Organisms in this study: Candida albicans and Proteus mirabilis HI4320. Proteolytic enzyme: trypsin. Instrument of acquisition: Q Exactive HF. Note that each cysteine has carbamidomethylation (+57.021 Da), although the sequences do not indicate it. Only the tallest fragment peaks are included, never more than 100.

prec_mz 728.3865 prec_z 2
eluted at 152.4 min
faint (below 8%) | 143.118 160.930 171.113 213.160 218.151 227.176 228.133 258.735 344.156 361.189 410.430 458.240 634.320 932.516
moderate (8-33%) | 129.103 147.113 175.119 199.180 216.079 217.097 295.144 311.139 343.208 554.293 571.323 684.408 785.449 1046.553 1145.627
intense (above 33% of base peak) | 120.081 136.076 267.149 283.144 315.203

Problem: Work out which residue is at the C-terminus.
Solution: Arginine (R)

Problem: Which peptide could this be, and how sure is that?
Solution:
1. FYVNFTLPLGER	0.99

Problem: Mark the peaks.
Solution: Imm-F 120.081, Imm-Y 136.076, a2 283.144, y5 571.323, y7 785.449, b2 311.139, y5-NH3 554.293, y1 175.119, y9 1046.553, y10 1145.627, y6 684.408, y8 932.516, int(LG) 171.113, y3-NH3 344.156, int(LG-CO) 143.118, y3 361.189

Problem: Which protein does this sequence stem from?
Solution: Fimbrial usher protein (PMI0534, B4EV66, Proteus mirabilis), residues 566 to 577.

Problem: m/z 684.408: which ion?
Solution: Peak m/z 684.408 -> y6: the last 6 residues (LPLGER), charge 1+.

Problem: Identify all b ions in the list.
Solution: b2.